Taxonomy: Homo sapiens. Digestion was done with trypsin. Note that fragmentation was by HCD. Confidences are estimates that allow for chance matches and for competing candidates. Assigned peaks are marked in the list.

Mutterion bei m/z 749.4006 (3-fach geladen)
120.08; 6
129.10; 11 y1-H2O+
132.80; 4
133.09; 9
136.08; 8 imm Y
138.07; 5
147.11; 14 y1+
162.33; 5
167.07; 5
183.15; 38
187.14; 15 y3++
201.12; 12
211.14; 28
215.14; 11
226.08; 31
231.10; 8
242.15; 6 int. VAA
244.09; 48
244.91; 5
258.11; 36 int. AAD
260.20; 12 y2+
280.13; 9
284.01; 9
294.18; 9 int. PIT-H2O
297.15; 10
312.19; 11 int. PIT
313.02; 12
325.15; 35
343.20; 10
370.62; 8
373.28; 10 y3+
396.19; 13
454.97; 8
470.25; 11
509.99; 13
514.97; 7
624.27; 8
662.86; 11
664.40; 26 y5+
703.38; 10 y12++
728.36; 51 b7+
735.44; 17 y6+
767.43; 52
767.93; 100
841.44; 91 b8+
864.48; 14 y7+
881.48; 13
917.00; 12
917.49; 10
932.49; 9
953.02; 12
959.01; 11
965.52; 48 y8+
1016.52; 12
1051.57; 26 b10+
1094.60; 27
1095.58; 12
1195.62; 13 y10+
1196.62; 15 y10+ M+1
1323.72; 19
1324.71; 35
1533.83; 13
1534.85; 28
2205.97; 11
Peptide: KENVAADIPITETEAYQLLK
Confidence in the match: 99%
Could also be: none in contention
Mods: none
Formula: C100H164N24O34
Monoisotopic mass: 2245.1842 Da
Share of listed intensity explained: 37%
Organism: Homo sapiens